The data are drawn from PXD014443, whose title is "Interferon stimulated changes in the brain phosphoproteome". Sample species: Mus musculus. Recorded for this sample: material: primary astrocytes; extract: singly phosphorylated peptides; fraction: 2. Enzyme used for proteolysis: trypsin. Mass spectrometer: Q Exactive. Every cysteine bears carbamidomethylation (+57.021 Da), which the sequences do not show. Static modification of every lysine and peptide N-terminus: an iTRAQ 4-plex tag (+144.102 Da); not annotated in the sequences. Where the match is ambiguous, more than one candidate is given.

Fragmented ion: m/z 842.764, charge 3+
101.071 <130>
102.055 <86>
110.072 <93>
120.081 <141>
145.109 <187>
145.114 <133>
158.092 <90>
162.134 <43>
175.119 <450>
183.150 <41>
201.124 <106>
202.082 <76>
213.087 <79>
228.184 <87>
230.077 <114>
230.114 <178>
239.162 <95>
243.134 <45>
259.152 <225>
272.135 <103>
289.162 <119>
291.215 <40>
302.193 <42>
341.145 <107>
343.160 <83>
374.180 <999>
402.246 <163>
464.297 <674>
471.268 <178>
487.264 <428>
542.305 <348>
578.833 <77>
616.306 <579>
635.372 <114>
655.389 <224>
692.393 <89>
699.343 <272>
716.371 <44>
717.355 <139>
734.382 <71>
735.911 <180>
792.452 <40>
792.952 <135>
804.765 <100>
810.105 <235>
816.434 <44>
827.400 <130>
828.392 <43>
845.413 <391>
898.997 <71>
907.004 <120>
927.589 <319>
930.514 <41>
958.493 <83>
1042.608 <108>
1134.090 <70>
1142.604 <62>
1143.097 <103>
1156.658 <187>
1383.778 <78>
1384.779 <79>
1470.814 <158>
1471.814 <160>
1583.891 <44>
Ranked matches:
1) NDLETQISNLNDKLAS[Phospho]LNR, probability 99%
Modified residues: phosphorylation on S16 | Monoisotopic mass: 2525.2730 Da | Backbone bonds with an ion: 10 of 18 | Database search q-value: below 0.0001 | Source protein: Uveal autoantigen with coiled-coil domains and ankyrin repeats (Uaca, Q8CGB3) | Residues: 1236-1254 | Protein's organism: Mus musculus
Annotation: 374.180: b2, 464.297: y7-H3PO4^2, 616.306: b4, 175.119: y1, 487.264: b3, 845.413: b6, 542.305: y5-H3PO4, 927.589: y7-H3PO4, 699.343: b5-H2O, 810.105: parent-H3PO4^3, 259.152: b1, 655.389: y6-H3PO4, 145.109: whole tag, 1156.658: y9-H3PO4, 735.911: y12-H3PO4^2, 230.114: int(TQ), 471.268: y4-H3PO4, 402.246: y3, 1471.814: y12-H3PO4 iso1, 1470.814: y12-H3PO4, 717.355: b5, 101.071: immonium Q, 827.400: b6-H2O, 907.004: y15-H3PO4^2, 289.162: y2, 230.077: int(ND), 635.372: y10-H3PO4^2, 1042.608: y8-H3PO4, 201.124: int(IS), 272.135: y2-NH3, 158.092: y1-NH3, 692.393: y11-H3PO4^2, 102.055: immonium E, 958.493: b7, 343.160: int(LND), 1384.779: y11-H3PO4 iso1, 1383.778: y11-H3PO4, 578.833: y9-H3PO4^2, 202.082: int(SN), 243.134: int(LE), 1583.891: y13-H3PO4, 828.392: b6-NH3, 792.452: y13-H3PO4^2